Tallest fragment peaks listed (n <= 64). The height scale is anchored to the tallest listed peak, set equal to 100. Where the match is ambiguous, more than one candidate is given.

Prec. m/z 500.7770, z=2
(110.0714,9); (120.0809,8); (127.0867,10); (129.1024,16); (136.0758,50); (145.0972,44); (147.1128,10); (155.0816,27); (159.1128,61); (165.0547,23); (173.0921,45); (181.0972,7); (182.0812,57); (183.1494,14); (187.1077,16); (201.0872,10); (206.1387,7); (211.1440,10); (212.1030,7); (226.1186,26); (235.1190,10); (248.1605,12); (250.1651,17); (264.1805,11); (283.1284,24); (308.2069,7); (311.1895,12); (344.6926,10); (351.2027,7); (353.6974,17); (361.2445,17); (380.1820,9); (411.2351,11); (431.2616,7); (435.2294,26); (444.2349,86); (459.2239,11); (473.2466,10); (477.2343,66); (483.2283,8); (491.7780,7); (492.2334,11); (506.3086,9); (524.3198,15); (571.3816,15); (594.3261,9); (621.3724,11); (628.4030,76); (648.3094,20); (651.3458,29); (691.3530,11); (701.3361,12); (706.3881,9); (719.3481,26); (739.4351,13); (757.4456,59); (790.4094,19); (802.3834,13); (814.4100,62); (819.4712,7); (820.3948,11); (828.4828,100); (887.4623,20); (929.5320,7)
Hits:
  LPNKAPPTY (confidence 99%)
PTMs: none
Chemical formula: C47H73N11O13
Calculated monoisotopic mass: 999.5389 Da
Intensity explained: 33%
Bond coverage: 6 of 8
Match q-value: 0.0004
Neutral mass: 999.539 Da
Explained peaks: 136.0758 = imm Y; 182.0812 = y1; 183.1494 = a2; 211.1440 = b2; 283.1284 = y2; 311.1895 = b6^2; 351.2027 = b7-17^2; 380.1820 = y3; 411.2351 = internal PNKA; 435.2294 = y8-18^2; 444.2349 = y8^2; 459.2239 = y4-18; 477.2343 = y4; 506.3086 = b5-18; 524.3198 = b5; 621.3724 = b6; 790.4094 = y7; 819.4712 = b8; 887.4623 = y8
Further peaks fit a co-eluting peptide: SVYGYGVQK, 2+, precursor 500.76. Ions: 147.1128 = y1; 187.1077 = b2; 431.2616 = y4; 594.3261 = y5; 651.3458 = y6; 814.4100 = y7

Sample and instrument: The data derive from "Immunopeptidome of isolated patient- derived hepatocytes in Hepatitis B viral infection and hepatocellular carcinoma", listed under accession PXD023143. Source organism: Homo sapiens. Recorded for this sample: extract: HLA-I bound peptides (immunoprecipitation). Proteolytic digestion was not part of the sample preparation. Peptides were fragmented with HCD and the spectra were recorded on Orbitrap Fusion Lumos.